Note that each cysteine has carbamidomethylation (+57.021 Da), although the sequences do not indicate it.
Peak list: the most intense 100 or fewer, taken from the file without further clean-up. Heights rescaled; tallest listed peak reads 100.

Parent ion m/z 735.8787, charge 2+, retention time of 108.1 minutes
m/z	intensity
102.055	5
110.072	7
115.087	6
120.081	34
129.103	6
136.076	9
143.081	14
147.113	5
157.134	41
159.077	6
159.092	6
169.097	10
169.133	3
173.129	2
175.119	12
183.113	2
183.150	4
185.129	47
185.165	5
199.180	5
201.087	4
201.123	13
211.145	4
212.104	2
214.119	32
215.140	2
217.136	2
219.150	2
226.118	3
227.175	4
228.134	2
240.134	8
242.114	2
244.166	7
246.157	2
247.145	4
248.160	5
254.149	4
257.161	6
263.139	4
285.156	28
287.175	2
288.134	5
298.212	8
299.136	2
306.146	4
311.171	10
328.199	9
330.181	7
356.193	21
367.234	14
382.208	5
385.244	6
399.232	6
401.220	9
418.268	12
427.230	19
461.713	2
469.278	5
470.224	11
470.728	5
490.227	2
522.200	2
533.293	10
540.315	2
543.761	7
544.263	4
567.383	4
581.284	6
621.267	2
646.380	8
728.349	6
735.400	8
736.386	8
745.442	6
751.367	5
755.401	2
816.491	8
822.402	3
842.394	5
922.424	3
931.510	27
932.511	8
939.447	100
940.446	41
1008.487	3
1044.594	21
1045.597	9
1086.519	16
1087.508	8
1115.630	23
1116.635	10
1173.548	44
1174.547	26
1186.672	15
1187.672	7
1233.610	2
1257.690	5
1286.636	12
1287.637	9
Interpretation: AIISFPNFGYWR [secure, 99%]
PTMs: none
Elemental formula: C73H99N17O16
Calculated mass: 1469.7456 Da
Precursor mass error: -1.9 ppm
Matched intensity: 49%
Protein match: Methionine biosynthesis protein MetW (metW, A0ABX6EHW7)
Order taken from the database: A1-I2, G9-W11
Assignments:
| m/z | ion |
|---|---|
| 120.081 | imm F |
| 136.076 | imm Y |
| 157.134 | a2 |
| 159.092 | imm W |
| 173.129 | int. IS-CO |
| 175.119 | y1 |
| 183.113 | int. IS-H2O |
| 185.129 | b2 |
| 199.180 | int. II-CO |
| 201.123 | int. IS |
| 212.104 | int. PN |
| 227.175 | int. II |
| 298.212 | b3 |
| 367.234 | b4-H2O |
| 385.244 | b4 |
| 461.713 | y7-NH3++ |
| 470.224 | y7++ |
| 470.728 | y7++ isotope |
| 543.761 | y8++ |
| 544.263 | y8++ isotope |
| 581.284 | y4 |
| 728.349 | y5 |
| 842.394 | y6 |
| 922.424 | y7-NH3 |
| 939.447 | y7 |
| 940.446 | y7 isotope |
| 1086.519 | y8 |
| 1173.548 | y9 |
| 1174.547 | y9 isotope |
| 1286.636 | y10 |
| 1287.637 | y10 isotope |
Likely also present: AAAAAAIDAVIDGITK/2 at m/z 735.91, with b2 143.081, y1 147.113, b3 214.119, y2 248.160, b4 285.156, b5 356.193, y4 418.268, b6 427.230, y5 533.293, b7 540.315, y6 646.380, y7 745.442, y9 931.510, y10 1044.594, y11 1115.630, y12 1186.672

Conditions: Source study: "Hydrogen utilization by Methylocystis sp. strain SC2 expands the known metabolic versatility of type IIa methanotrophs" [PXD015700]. The origin of the sample is Methylocystis hydrogenophila. The sample: strain: SC2; material: cells. The protease used was trypsin. Acquisition was done on Q Exactive.